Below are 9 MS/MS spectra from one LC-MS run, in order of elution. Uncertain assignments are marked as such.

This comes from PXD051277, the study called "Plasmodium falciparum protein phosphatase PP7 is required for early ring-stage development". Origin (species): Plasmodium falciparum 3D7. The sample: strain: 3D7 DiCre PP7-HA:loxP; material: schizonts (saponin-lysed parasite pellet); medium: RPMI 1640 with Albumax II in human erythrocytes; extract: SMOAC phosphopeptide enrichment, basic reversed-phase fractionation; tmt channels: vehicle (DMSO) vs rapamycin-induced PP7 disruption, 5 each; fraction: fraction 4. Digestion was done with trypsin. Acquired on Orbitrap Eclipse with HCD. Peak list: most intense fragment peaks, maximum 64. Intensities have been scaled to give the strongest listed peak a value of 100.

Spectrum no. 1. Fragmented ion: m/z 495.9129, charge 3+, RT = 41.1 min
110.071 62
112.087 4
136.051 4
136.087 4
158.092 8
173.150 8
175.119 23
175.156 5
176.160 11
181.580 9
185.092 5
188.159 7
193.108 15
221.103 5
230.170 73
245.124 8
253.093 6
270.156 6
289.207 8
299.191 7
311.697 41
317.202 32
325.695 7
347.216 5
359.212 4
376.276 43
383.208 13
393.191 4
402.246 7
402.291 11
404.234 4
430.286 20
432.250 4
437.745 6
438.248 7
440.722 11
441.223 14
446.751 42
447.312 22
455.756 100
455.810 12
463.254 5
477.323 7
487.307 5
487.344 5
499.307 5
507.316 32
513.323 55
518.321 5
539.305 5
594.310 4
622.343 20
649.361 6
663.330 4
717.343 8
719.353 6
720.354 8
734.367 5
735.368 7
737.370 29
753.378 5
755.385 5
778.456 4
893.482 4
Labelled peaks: 376.276 -> y1; 507.316 -> y2; 622.343 -> y3; 737.370 -> y4; 317.202 -> b1; 430.286 -> b2; 719.353 -> y4-H2O; 513.323 -> b3-H3PO4; 325.695 -> b4-H3PO4++; 383.208 -> b5-H3PO4++; 440.722 -> b6-H3PO4++; 289.207 -> a1; 402.291 -> a2; 110.071 -> H immonium; 230.170 -> intact tag; 441.223 -> b6-H3PO4++ M+1; 720.354 -> y4-H2O M+1
Matches:
#1 (+229.16)-SIT(+79.97)HDDMK(+229.16) with an M+1 precursor: 99%
Modified residues: a TMT 6/10/11-plex tag on the N-terminus, phosphorylation on T3 and a TMT 6/10/11-plex tag on K8 | Molecular formula: C54[13C]8H104N13[15N]2O22PS | Calculated monoisotopic mass: 1483.7148 Da | Protein's organism: Plasmodium falciparum

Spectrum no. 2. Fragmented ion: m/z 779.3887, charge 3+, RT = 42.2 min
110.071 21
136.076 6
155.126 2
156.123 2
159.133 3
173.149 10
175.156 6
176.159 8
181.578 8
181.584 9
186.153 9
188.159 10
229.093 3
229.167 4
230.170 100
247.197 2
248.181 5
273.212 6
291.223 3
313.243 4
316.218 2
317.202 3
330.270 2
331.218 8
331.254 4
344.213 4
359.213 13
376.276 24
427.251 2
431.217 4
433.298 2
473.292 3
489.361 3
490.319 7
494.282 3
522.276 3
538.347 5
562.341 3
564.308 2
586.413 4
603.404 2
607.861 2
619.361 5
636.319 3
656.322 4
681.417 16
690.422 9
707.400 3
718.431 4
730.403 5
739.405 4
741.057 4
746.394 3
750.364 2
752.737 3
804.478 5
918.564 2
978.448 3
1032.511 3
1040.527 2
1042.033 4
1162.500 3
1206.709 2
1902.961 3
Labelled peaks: 376.276 -> y1; 490.319 -> y2; 619.361 -> y3; 718.431 -> y4; 538.347 -> y5++; 359.213 -> b1; 522.276 -> b2; 636.319 -> b3; 750.364 -> b4; 978.448 -> b6; 473.292 -> y2-NH3; 1162.500 -> b8-H3PO4; 331.218 -> a1; 494.282 -> a2; 746.394 -> precursor-H3PO4+++; 136.076 -> Y immonium; 230.170 -> intact tag
Matches:
#1 (+229.16)-EYNNNNS(+79.97)DK(+229.16)VENK(+229.16) with an M+1 precursor: 99%
Modified residues: a TMT 6/10/11-plex tag on the N-terminus, phosphorylation on S7, a TMT 6/10/11-plex tag on K9 and a TMT 6/10/11-plex tag on K13 | Molecular formula: C87[13C]12H159N23[15N]3O36P | Calculated monoisotopic mass: 2334.1462 Da | Protein's organism: Plasmodium falciparum

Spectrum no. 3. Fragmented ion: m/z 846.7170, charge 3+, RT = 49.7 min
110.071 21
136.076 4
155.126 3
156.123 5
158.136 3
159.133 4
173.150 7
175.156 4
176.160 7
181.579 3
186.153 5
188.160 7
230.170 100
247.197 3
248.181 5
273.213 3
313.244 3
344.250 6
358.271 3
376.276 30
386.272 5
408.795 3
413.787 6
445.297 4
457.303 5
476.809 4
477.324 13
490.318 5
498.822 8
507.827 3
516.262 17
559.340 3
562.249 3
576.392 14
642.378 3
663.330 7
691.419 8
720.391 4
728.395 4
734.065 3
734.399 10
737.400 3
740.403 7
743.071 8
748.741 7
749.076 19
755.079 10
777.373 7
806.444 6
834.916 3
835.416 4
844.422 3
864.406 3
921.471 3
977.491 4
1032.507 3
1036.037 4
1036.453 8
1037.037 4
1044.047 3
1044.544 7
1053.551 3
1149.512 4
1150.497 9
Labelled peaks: 376.276 -> y1; 477.324 -> y2; 576.392 -> y3; 691.419 -> y4; 806.444 -> y5; 921.471 -> y6; 386.272 -> b1; 1032.507 -> y7-H2O; 413.787 -> b3-H3PO4++; 457.303 -> b4-H3PO4++; 230.170 -> intact tag
Matches:
#1 (+229.16)-RK(+229.16)T(+79.97)ST(+79.97)ES(+79.97)EDDDVTK(+229.16): 75%
#2 (+229.16)-RK(+229.16)TS(+79.97)T(+79.97)ES(+79.97)EDDDVTK(+229.16): 10%
#3 (+229.16)-RK(+229.16)T(+79.97)S(+79.97)TES(+79.97)EDDDVTK(+229.16): 5%
The site of the modification is ambiguous.
Protein's organism: Plasmodium falciparum

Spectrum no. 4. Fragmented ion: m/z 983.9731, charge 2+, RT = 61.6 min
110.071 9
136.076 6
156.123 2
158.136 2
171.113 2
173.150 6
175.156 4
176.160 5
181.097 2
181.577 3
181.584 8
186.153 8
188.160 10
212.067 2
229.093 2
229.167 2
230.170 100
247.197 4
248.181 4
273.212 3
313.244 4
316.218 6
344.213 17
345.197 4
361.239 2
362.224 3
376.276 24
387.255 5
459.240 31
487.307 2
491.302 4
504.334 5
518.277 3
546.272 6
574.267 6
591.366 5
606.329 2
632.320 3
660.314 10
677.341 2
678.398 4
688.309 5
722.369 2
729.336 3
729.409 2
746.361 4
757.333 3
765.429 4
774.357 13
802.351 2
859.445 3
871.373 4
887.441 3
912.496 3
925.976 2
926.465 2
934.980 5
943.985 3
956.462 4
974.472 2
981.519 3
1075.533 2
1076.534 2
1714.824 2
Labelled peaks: 376.276 -> y1; 504.334 -> y2; 591.366 -> y3; 678.398 -> y4; 765.429 -> y5; 912.496 -> y6; 344.213 -> b1; 459.240 -> b2; 546.272 -> b3; 660.314 -> b4; 774.357 -> b5; 887.441 -> b6; 487.307 -> y2-NH3; 981.519 -> y7-H3PO4; 757.333 -> b5-NH3; 956.462 -> b7-H3PO4; 316.218 -> a1; 518.277 -> a3; 632.320 -> a4; 746.361 -> a5; 859.445 -> a6; 974.472 -> precursor-H2O++; 230.170 -> intact tag
Matches:
#1 (+229.16)-NDSNNLS(+79.97)FSSSQK(+229.16) with an M+1 precursor: 98%
Modified residues: a TMT 6/10/11-plex tag on the N-terminus, phosphorylation on S7 and a TMT 6/10/11-plex tag on K13 | Molecular formula: C73[13C]8H131N20[15N]2O32P | Calculated monoisotopic mass: 1964.9246 Da | Protein's organism: Plasmodium falciparum

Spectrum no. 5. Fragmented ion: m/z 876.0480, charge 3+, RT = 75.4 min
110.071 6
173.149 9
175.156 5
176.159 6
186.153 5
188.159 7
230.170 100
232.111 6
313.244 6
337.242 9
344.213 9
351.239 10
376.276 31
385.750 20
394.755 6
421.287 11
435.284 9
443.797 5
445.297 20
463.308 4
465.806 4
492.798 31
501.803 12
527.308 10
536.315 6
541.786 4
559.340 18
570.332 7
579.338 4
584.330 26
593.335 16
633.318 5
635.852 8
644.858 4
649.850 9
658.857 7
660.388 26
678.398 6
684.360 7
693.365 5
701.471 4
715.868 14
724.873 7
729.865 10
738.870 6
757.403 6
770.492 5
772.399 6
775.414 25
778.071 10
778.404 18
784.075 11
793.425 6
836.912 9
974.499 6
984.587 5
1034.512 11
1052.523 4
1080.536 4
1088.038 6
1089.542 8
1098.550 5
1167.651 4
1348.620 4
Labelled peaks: 376.276 -> y1; 344.213 -> b1; 701.471 -> b2; 351.239 -> b2++; 541.786 -> b5++; 445.297 -> y2-H3PO4; 559.340 -> y3-H3PO4; 660.388 -> y4-H3PO4; 775.414 -> y5-H3PO4; 1034.512 -> y7-H3PO4; 770.492 -> b3-H3PO4; 385.750 -> b3-H3PO4++; 435.284 -> b4-H3PO4++; 984.587 -> b5-H3PO4; 492.798 -> b5-H3PO4++; 633.318 -> b7-H3PO4++; 230.170 -> intact tag
Matches:
#1 (+229.16)-NK(+229.16)S(+79.97)VDS(+79.97)NMC(+57.02)VDTNS(+79.97)K(+229.16): 80%
#2 (+229.16)-NK(+229.16)S(+79.97)VDS(+79.97)NMC(+57.02)VDT(+79.97)NSK(+229.16): 15%
The site of the modification is ambiguous.
Protein's organism: Plasmodium falciparum

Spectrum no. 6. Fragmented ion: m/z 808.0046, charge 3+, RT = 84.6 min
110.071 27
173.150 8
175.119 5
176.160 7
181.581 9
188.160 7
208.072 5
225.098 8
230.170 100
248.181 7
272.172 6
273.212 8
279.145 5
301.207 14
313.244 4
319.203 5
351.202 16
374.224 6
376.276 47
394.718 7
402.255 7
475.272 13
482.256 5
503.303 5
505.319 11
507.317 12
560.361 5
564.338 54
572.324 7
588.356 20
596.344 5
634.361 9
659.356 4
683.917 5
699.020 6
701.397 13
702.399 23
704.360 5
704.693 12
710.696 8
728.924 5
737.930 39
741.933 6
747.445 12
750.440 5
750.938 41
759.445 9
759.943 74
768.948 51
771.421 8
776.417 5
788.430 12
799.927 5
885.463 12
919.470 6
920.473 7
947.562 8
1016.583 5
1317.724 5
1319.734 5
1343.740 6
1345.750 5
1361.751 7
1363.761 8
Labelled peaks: 376.276 -> y1; 507.317 -> y2; 564.338 -> y3; 701.397 -> y4; 351.202 -> y4++; 788.430 -> y5; 394.718 -> y5++; 919.470 -> y6; 374.224 -> b2; 475.272 -> b3; 588.356 -> b4; 702.399 -> b5; 771.421 -> b6-H3PO4; 885.463 -> b7-H3PO4; 560.361 -> a4; 110.071 -> H immonium; 230.170 -> intact tag; 920.473 -> y6 M+1
Matches:
#1 (+229.16)-GSTLNS(+79.97)NS(+79.97)S(+79.97)SVMSHGMK(+229.16): 35%
#2 (+229.16)-GSTLNS(+79.97)NSS(+79.97)S(+79.97)VMSHGMK(+229.16): 30%
#3 (+229.16)-GSTLNS(+79.97)NS(+79.97)SS(+79.97)VMSHGMK(+229.16): 20%
#4 (+229.16)-GSTLNSNS(+79.97)S(+79.97)S(+79.97)VMSHGMK(+229.16): 10%
The site of the modification is ambiguous.
Protein's organism: Plasmodium falciparum

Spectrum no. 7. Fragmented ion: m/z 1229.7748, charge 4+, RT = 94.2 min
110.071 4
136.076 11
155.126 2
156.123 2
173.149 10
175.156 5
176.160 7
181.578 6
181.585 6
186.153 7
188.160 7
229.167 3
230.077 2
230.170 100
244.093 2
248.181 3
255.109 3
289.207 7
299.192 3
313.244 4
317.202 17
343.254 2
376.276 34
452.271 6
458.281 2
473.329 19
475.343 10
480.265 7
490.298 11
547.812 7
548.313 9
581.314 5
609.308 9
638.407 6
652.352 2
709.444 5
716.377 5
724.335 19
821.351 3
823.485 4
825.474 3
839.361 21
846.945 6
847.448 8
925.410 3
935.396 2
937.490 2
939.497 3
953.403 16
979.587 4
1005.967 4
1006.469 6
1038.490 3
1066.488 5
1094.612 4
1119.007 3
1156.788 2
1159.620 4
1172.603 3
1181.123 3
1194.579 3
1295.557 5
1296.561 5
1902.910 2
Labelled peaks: 376.276 -> y1; 475.343 -> y2; 638.407 -> y3; 709.444 -> y4; 823.485 -> y5; 979.587 -> y6; 490.298 -> y6++; 1094.612 -> y7; 547.812 -> y7++; 846.945 -> y12++; 317.202 -> b1; 480.265 -> b2; 609.308 -> b3; 724.335 -> b4; 839.361 -> b5; 953.403 -> b6; 1066.488 -> b7; 1295.557 -> b9; 1005.967 -> b13++; 821.351 -> b5-H2O; 935.396 -> b6-H2O; 289.207 -> a1; 452.271 -> a2; 581.314 -> a3; 925.410 -> a6; 1038.490 -> a7; 230.077 -> internal DN; 244.093 -> internal NE; 716.377 -> internal DNEK(+229.16); 136.076 -> Y immonium; 230.170 -> intact tag; 548.313 -> y7++ M+1; 847.448 -> y12++ M+1; 1006.469 -> b13++ M+1; 1296.561 -> b9 M+1
Matches:
#1 (+229.16)-SYEDDNINDNEK(+229.16)DSSS(+79.97)PS(+79.97)YS(+79.97)YDINQQDDRNAYVK(+229.16): 10%
#2 (+229.16)-SYEDDNINDNEK(+229.16)DSS(+79.97)S(+79.97)PSYS(+79.97)YDINQQDDRNAYVK(+229.16): 10%
#3 (+229.16)-SYEDDNINDNEK(+229.16)DSS(+79.97)S(+79.97)PS(+79.97)YSYDINQQDDRNAYVK(+229.16): 5%
#4 (+229.16)-SYEDDNINDNEK(+229.16)DS(+79.97)SS(+79.97)PSYS(+79.97)YDINQQDDRNAYVK(+229.16): 5%
The site of the modification is ambiguous.

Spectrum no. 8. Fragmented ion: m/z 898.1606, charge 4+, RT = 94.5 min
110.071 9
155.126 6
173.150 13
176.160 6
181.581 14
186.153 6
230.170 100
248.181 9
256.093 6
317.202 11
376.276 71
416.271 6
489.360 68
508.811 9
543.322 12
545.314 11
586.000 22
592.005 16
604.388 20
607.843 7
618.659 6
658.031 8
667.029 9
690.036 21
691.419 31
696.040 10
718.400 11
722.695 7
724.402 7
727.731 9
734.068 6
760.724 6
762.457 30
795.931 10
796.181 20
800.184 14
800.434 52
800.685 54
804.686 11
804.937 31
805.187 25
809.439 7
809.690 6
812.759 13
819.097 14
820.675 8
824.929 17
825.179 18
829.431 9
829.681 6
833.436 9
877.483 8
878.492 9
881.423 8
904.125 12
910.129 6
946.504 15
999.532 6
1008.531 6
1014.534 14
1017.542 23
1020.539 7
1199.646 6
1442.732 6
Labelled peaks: 376.276 -> y1; 489.360 -> y2; 604.388 -> y3; 691.419 -> y4; 762.457 -> y5; 877.483 -> y6; 317.202 -> b1; 416.271 -> b2; 545.314 -> b3; 508.811 -> b5++; 946.504 -> y7-H3PO4; 1017.542 -> y8-H3PO4; 543.322 -> b6-H3PO4++; 607.843 -> b7-H3PO4++; 230.170 -> intact tag; 878.492 -> y6 M+1
Matches:
#1 (+229.16)-SVENK(+229.16)S(+79.97)EK(+229.16)S(+79.97)DNES(+79.97)IAS(+79.97)DASDIK(+229.16): 98%
Modified residues: a TMT 6/10/11-plex tag on the N-terminus, a TMT 6/10/11-plex tag on K5, phosphorylation on S6, a TMT 6/10/11-plex tag on K8, phosphorylation on S9, phosphorylation on S13, phosphorylation on S16 and a TMT 6/10/11-plex tag on K22 | Molecular formula: C126[13C]16H241N31[15N]4O63P4 | Calculated monoisotopic mass: 3588.6099 Da | Protein's organism: Plasmodium falciparum

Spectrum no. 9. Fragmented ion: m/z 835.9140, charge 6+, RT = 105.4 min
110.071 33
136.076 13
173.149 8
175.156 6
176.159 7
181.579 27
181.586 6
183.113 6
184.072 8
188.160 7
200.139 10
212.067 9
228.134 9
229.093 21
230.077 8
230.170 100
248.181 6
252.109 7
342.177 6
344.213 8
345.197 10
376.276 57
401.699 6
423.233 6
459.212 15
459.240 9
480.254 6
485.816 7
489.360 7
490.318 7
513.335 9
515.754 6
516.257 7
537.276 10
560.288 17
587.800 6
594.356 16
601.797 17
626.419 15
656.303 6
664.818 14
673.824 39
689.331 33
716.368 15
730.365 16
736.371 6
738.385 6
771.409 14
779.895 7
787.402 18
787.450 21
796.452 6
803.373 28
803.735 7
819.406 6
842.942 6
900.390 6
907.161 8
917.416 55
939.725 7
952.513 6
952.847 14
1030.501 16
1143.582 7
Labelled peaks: 376.276 -> y1; 513.335 -> y2; 626.419 -> y3; 345.197 -> b1; 459.240 -> b2; 560.288 -> b3; 689.331 -> b4; 803.373 -> b5; 917.416 -> b6; 1030.501 -> b7; 1143.582 -> b8; 900.390 -> b6-NH3; 342.177 -> internal NNI; 459.212 -> internal EEIS; 110.071 -> H immonium; 136.076 -> Y immonium; 230.170 -> intact tag
Matches:
#1 (+229.16)-DNTENNIINNIDDDNIHNNYTNEEISK(+229.16)K(+229.16)ES(+79.97)DLHK(+229.16) with an M+1 precursor: 20%
#2 (+229.16)-DNTENNIINNIDDDNIHNNYTNEEIS(+79.97)K(+229.16)K(+229.16)ESDLHK(+229.16) with an M+1 precursor: 15%
#3 (+229.16)-DNTENNIINNIDDDNIHNNYT(+79.97)NEEISK(+229.16)K(+229.16)ESDLHK(+229.16) with an M+1 precursor: 10%
#4 (+229.16)-DNTENNIINNIDDDNIHNNY(+79.97)TNEEISK(+229.16)K(+229.16)ESDLHK(+229.16) with an M+1 precursor: 10%
The site of the modification is ambiguous.